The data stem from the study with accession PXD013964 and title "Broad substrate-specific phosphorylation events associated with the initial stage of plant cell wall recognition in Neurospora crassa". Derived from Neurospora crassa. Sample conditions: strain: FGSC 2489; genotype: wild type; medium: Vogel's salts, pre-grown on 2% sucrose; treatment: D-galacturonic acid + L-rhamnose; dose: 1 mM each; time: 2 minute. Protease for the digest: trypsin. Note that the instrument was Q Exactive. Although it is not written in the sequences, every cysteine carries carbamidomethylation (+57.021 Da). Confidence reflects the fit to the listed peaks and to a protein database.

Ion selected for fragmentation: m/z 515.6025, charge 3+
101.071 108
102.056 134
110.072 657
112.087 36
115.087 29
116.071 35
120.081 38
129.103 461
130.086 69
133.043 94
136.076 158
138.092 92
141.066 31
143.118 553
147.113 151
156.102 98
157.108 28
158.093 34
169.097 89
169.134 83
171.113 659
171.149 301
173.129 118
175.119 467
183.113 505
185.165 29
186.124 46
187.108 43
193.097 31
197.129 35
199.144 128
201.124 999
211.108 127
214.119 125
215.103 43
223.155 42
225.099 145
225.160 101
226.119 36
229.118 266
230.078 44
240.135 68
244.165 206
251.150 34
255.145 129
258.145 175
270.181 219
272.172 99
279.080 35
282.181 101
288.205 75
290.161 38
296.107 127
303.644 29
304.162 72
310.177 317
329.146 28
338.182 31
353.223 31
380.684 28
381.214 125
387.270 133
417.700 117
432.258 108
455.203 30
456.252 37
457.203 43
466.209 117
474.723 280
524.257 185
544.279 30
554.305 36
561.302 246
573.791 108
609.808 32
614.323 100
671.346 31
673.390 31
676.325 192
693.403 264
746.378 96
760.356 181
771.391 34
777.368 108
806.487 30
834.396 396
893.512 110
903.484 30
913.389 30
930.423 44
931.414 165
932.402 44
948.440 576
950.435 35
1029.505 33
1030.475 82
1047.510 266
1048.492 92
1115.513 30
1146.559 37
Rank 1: EVVAVVNGTDEKER [99%]
Monoisotopic mass: 1543.7842 Da
Precursor mass error: +1.0 ppm
Share of listed intensity explained: 59%
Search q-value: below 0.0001
Organism: Neurospora crassa
Marked peaks:
175.12  y1
304.16  y2
432.26  y3
561.30  y4
676.33  y5
777.37  y6
834.40  y7
417.70  y7(2+)
948.44  y8
474.72  y8(2+)
1047.51  y9
524.26  y9(2+)
573.79  y10(2+)
229.12  b2
157.11  y1-H2O
158.09  y1-NH3
544.28  y4-NH3
760.36  y6-NH3
930.42  y8-H2O
931.41  y8-NH3
466.21  y8-NH3(2+)
1029.51  y9-H2O
1030.48  y9-NH3
211.11  b2-H2O
310.18  b3-H2O
381.21  b4-H2O
102.06  a1
201.12  a2
143.12  VA-CO internal
171.11  VA internal
171.15  VV-CO internal
186.12  VN-CO internal
199.14  VV internal
214.12  VN internal
240.14  EK-H2O internal
258.15  EK internal
270.18  VVA internal
112.09  imm(R-NH3)